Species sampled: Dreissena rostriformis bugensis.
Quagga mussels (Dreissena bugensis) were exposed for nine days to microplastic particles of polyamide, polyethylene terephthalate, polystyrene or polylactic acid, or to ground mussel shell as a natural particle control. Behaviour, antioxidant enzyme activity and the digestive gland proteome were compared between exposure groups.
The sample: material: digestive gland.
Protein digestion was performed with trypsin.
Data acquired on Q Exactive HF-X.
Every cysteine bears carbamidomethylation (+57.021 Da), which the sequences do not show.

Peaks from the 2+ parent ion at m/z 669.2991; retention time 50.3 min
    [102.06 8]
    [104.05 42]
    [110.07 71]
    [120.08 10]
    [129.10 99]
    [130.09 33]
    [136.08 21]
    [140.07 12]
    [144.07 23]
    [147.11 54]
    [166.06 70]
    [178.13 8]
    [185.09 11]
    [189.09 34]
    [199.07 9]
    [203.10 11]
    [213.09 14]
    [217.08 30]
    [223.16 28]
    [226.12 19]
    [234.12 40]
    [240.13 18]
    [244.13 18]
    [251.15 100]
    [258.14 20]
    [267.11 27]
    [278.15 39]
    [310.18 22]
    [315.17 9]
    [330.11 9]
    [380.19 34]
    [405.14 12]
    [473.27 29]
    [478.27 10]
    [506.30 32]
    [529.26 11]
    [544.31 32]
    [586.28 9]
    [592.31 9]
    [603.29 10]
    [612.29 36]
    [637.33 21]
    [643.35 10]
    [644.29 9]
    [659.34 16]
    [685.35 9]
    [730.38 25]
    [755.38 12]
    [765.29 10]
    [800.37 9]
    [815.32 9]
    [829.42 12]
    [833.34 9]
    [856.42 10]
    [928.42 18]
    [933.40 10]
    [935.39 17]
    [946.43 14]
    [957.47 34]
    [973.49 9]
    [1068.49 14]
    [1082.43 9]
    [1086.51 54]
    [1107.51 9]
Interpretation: ETSDFDHPVYK, probability 90%
PTMs: none
Elemental formula: C60H84N14O21
Calculated monoisotopic mass: 1336.5935 Da
Backbone bonds with an ion: 4 of 10
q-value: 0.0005
Marked peaks:
| m/z | ion |
|---|---|
| 129.10 | y1-H2O |
| 110.07 | imm H |
| 147.11 | y1 |
| 130.09 | y1-NH3 |
| 506.30 | y4 |
| 310.18 | y2 |
| 136.08 | imm Y |
| 213.09 | b2-H2O |
| 203.10 | a2 |
| 120.08 | imm F |
| 1107.51 | y9 |
| 102.06 | a1 |